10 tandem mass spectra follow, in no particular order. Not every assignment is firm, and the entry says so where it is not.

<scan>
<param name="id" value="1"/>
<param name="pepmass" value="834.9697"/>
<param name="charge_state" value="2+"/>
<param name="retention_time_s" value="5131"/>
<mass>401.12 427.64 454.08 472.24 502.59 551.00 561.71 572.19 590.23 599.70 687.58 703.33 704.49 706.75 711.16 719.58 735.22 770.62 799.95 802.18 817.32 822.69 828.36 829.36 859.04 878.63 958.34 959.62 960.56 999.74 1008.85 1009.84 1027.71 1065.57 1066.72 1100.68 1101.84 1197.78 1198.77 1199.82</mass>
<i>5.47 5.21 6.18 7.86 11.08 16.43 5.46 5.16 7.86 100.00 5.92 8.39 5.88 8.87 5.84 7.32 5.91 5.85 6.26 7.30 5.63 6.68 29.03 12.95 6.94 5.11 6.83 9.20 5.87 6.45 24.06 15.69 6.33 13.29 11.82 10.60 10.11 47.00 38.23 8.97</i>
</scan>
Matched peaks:
401.12,b4
472.24,b5
502.59,y9++
551.00,y10++
599.70,y11++
1100.68,y10
1197.78,y11
1198.77,y11 M+1
Proposed peptides:
* ATEVAPPPPPVEVPIR	moderate, 65%

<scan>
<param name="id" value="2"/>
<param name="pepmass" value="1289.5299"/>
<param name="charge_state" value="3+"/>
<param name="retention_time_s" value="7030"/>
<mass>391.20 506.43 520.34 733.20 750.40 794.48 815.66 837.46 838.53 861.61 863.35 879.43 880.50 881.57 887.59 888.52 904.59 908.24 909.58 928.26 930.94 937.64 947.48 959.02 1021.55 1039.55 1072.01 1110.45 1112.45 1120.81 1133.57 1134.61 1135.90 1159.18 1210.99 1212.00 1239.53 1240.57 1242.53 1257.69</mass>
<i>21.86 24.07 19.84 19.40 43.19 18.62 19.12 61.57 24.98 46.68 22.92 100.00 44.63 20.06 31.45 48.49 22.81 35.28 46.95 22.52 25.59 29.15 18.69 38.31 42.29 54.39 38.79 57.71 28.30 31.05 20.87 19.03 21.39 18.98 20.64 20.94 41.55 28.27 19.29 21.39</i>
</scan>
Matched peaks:
506.43,y4
520.34,y9++
750.40,y6 or b7
837.46,y7
838.53,y7 M+1
879.43,b8
880.50,b8 M+1
908.24,y8
1039.55,y9
1110.45,y10
1239.53,y11
1240.57,y11 M+1
1242.53,y22-H2O++
Proposed peptides:
* EETPPPVEPEEEEDTEDAGLDDW[Oxidation]EAMASDEETEK selected as M+2	weak, 55%

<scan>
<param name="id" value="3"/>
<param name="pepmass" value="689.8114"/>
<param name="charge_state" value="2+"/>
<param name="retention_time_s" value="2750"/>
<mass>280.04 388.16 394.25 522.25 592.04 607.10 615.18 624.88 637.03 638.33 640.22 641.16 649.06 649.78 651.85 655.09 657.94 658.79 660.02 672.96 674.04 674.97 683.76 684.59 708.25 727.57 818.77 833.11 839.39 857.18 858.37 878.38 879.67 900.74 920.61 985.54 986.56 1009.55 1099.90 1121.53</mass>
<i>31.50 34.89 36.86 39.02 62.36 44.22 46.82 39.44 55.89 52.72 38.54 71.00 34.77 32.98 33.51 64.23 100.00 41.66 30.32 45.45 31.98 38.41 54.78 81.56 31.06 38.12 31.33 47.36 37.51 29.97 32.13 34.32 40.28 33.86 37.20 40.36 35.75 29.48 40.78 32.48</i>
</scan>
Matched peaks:
280.04,y2
388.16,b3
394.25,y3
522.25,y4
857.18,b7
878.38,y7
985.54,b8
Proposed peptides:
* EEELKDIQNM[Oxidation]N	very strong, 99%

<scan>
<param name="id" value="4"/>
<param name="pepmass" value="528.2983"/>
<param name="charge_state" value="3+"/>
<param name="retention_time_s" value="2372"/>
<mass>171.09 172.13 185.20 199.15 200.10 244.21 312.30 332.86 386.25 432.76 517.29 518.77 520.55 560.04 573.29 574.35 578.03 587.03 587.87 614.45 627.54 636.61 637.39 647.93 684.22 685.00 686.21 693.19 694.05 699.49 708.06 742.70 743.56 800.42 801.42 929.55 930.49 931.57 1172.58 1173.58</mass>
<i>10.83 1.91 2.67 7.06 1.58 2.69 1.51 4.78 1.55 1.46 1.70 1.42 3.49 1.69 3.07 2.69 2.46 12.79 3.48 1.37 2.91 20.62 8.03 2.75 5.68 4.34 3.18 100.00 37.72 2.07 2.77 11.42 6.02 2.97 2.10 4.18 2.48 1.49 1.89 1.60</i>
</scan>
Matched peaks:
171.09,a2
199.15,b2
244.21,y2
312.30,b3
573.29,y5
578.03,y10-H2O++
587.03,y10++
627.54,y11-H2O++
636.61,y11++
693.19,y12++
742.70,y13++
800.42,y7
929.55,y8
930.49,y8 M+1
1172.58,y10
1173.58,y10 M+1
Proposed peptides:
* VVLVDKENINNTPK	very strong, 99%

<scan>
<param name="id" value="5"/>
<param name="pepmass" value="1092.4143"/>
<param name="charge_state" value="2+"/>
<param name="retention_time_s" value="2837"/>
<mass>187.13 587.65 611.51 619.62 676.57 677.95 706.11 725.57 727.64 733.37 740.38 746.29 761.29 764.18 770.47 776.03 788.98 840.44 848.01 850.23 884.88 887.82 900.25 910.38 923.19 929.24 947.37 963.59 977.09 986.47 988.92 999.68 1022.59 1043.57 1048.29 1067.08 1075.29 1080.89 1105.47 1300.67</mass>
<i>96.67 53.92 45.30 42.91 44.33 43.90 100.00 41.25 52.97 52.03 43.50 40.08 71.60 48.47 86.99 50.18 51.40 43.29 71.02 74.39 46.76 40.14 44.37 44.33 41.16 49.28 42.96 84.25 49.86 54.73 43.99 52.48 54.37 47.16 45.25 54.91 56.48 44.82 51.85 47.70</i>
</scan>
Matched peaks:
187.13,y2
746.29,b7-NH3
947.37,y10
Proposed peptides:
* QEDSESSEEESDSEEAAASPA	weak, 45%

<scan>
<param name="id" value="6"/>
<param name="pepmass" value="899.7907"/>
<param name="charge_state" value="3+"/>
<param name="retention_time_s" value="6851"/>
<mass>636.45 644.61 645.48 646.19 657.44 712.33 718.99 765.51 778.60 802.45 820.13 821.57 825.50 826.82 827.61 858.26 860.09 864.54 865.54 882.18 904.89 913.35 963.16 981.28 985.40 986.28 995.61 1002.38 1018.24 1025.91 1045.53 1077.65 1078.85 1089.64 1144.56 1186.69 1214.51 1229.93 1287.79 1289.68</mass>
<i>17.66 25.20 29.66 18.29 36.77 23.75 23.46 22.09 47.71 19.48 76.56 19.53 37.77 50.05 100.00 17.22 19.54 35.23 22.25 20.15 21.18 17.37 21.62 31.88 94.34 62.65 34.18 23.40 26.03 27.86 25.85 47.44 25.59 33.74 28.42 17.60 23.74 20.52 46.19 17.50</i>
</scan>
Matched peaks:
636.45,y6
644.61,y12++
765.51,y7
827.61,y16++
864.54,y8
865.54,y8 M+1
1077.65,y10
1186.69,a12
1214.51,b12
1287.79,y12
Proposed peptides:
* SDALAVEDDQVAPVPLNVVETSSSVR	strong, 90%

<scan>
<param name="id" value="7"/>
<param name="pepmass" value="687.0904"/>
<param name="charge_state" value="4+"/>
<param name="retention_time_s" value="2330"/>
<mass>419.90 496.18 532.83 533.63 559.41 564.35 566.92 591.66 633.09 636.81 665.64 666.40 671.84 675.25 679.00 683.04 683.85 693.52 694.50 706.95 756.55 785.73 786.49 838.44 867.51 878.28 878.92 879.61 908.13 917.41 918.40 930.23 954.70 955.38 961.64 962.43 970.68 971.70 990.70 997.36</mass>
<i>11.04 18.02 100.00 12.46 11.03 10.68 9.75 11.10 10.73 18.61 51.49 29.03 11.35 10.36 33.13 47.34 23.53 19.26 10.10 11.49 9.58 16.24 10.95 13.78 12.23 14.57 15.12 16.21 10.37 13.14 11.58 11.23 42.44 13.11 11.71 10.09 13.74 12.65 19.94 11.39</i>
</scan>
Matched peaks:
419.90,b7++
693.52,y6
694.50,y6 M+1
756.55,b13++
838.44,b7
954.70,y17++
961.64,b17-H2O++
970.68,b17++
990.70,y9
Proposed peptides:
* KQKPQEVPQEN[Deamidated]GM[Oxidation]EDPSISFSKPK	weak, 60%
* KQKPQEVPQ[Deamidated]ENGM[Oxidation]EDPSISFSKPK	very weak, 25%

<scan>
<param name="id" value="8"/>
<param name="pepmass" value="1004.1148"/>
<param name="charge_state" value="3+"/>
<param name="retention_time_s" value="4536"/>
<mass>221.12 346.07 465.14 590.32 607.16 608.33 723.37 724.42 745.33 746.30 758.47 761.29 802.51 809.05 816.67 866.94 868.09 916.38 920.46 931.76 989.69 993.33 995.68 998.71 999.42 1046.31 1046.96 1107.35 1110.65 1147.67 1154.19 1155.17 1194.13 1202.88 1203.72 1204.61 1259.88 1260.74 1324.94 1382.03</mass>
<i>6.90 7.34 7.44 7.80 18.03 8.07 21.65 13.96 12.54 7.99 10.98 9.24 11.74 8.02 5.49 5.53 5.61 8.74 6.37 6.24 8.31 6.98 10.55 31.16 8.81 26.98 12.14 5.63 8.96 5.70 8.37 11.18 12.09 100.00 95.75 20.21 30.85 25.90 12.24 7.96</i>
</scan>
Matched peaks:
221.12,a2
346.07,b3-H2O
465.14,a4
590.32,b5-NH3
607.16,b5
608.33,b5 M+1
758.47,y16++
920.46,b8
993.33,a9
995.68,y20++
1046.31,y21++
1110.65,y22++
1154.19,y23++
1202.88,y24++
1259.88,y25++ or y12
1382.03,y27++
Proposed peptides:
* FTDENPSETEESEAAGGIGKLEGEDGDVK	strong, 90%

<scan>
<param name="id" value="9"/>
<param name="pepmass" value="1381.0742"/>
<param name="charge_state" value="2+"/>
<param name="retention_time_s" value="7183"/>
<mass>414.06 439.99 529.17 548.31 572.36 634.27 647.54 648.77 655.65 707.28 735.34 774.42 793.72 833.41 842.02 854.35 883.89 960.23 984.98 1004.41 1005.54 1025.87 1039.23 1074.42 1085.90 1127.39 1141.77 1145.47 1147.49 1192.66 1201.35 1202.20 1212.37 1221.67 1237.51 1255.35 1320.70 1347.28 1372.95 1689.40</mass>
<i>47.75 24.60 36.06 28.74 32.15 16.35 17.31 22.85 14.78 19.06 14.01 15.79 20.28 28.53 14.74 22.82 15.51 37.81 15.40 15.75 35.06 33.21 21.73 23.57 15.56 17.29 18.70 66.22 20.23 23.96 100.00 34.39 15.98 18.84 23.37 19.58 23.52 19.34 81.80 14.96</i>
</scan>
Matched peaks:
548.31,y4
572.36,b6
774.42,b8
833.41,y6
960.23,b9
1004.41,y8
1074.42,b10
1127.39,b11-H2O
1145.47,b11
1201.35,y20++
1372.95,p-NH3++
Proposed peptides:
* SSADPNSDWNAPAEEWGNWVDEER	strong, 90%

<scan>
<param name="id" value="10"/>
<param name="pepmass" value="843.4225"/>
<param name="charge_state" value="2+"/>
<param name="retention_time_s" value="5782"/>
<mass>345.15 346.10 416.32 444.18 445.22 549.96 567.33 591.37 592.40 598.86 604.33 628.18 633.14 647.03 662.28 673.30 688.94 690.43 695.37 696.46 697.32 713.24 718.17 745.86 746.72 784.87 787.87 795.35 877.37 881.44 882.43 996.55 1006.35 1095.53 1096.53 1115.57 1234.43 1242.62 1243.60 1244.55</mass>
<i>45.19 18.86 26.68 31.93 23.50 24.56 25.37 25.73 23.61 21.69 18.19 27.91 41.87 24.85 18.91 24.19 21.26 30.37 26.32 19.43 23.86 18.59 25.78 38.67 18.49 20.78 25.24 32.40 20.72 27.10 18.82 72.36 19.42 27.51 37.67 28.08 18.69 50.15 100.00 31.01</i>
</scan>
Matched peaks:
345.15,b3
444.18,b4
591.37,b5
662.28,a6 or y12-H2O++
673.30,b6-NH3
690.43,b6
881.44,y8
882.43,y8 M+1
996.55,y9
1095.53,y10
1242.62,y11
Proposed peptides:
* TENVFVDEPLIHATT	strong, 85%

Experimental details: Sample organism: Homo sapiens. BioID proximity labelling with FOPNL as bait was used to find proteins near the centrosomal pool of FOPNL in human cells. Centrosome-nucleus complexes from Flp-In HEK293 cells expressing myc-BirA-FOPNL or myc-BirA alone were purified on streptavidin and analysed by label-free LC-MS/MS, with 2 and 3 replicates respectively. Proteolysis: trypsin. Measured on Orbitrap Fusion (CID). The fragment scans are low resolution (about ±0.5 m/z).